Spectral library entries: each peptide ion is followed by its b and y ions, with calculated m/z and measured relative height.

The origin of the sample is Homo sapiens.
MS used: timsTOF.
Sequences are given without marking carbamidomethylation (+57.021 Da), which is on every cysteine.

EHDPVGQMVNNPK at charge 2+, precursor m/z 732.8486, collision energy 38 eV
244.166 / 28 <y2>
267.109 / 25 <b2>
358.208 / 30 <y3>
382.136 / 100 <b3>
472.251 / 34 <y4>
571.320 / 31 <y5>
578.257 / 39 <b5>
635.278 / 22 <b6>
702.360 / 47 <y6>
763.337 / 25 <b7>
830.419 / 29 <y7>
887.440 / 40 <y8>
894.377 / 40 <b8>
986.509 / 27 <y9>
993.446 / 10 <b9>
1083.562 / 54 <y10>
1107.489 / 35 <b10>
1198.589 / 38 <y11>

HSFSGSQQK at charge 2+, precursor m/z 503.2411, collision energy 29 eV
372.167 / 83 <b3>
490.262 / 30 <y4>
547.283 / 24 <y5>
603.252 / 29 <b6>
634.315 / 43 <y6>
731.311 / 100 <b7>
781.384 / 90 <y7>
859.369 / 28 <b8>
868.416 / 90 <y8>

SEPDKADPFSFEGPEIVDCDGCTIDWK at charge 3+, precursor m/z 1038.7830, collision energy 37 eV
333.192 / 70 <y2>
411.694 / 37 <y6 2+>
448.219 / 84 <y3>
537.741 / 41 <b10 2+>
561.303 / 53 <y4>
577.734 / 41 <y9 2+>
611.275 / 37 <b11 2+>
662.351 / 72 <y5>
684.782 / 67 <y11 2+>
704.307 / 28 <b13 2+>
743.321 / 23 <b7>
752.833 / 28 <b14 2+>
817.354 / 100 <b15 2+>
822.381 / 32 <y6>
840.373 / 43 <b8>
854.371 / 46 <y14 2+>
873.896 / 48 <b16 2+>
879.403 / 85 <y7>
882.882 / 37 <y15 2+>
923.431 / 39 <b17 2+>
947.403 / 47 <y16 2+>
987.442 / 32 <b9>
994.430 / 14 <y8>
1020.938 / 35 <y17 2+>
1064.453 / 12 <y18 2+>
1074.474 / 29 <b10>
1154.460 / 21 <y9>
1221.542 / 34 <b11>
1269.487 / 14 <y10>
1277.523 / 31 <b23 2+>
1350.585 / 30 <b12>
1368.556 / 6 <y11>
1391.578 / 44 <b25 2+>
1407.606 / 27 <b13>
1449.633 / 31 <y25 2+>
1481.640 / 24 <y12>
1633.702 / 18 <b15>

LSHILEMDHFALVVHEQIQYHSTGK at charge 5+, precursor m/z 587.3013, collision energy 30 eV
338.182 / 37 <b3>
392.214 / 35 <y4>
451.266 / 52 <b4>
529.273 / 40 <y5>
531.272 / 47 <y9 2+>
538.763 / 100 <b9 2+>
564.350 / 7 <b5>
595.794 / 68 <y10 2+>
647.816 / 86 <b11 2+>
664.323 / 57 <y11 2+>
692.336 / 42 <y6>
704.358 / 82 <b12 2+>
713.857 / 80 <y12 2+>
820.395 / 32 <y7>
933.479 / 36 <y8>
939.460 / 44 <b8>

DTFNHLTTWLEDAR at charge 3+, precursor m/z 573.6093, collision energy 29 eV
246.156 / 28 <y2>
361.183 / 17 <y3>
415.196 / 27 <b7 2+>
490.226 / 100 <y4>
558.759 / 22 <b9 2+>
603.310 / 80 <y5>
615.252 / 76 <b5>
621.317 / 51 <y10 2+>
678.339 / 42 <y11 2+>
728.336 / 19 <b6>
751.873 / 21 <y12 2+>
789.389 / 34 <y6>
802.397 / 19 <y13 2+>
829.384 / 41 <b7>
890.437 / 17 <y7>
930.432 / 22 <b8>
991.484 / 19 <y8>
1116.511 / 7 <b9>
1229.595 / 15 <b10>

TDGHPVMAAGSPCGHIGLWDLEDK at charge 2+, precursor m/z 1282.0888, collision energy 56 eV
411.162 / 100 <b4>
607.283 / 41 <b6>
937.420 / 60 <b10>
1281.535 / 89 <b13>
1282.643 / 47 <y11>
1338.557 / 66 <b14>

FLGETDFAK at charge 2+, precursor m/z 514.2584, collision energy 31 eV
218.150 / 19 <y2>
365.218 / 12 <y3>
480.245 / 33 <y4>
581.293 / 30 <y5>
663.298 / 28 <b6>
710.336 / 24 <y6>
767.357 / 100 <y7>
880.441 / 26 <y8>

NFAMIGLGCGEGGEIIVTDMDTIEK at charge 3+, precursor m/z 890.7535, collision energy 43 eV
262.119 / 92 <b2>
333.156 / 48 <b3>
389.239 / 43 <y3>
464.196 / 61 <b4>
577.280 / 93 <b5>
605.314 / 65 <y5>
634.302 / 35 <b6>
736.355 / 24 <y6>
747.386 / 10 <b7>
825.401 / 34 <y15 2+>
851.382 / 41 <y7>
952.429 / 57 <y8>
962.437 / 84 <y18 2+>
964.438 / 27 <b9>
1047.490 / 100 <y20 2+>
1051.498 / 66 <y9>
1164.582 / 24 <y10>
1277.666 / 22 <y11>
1506.672 / 50 <b15>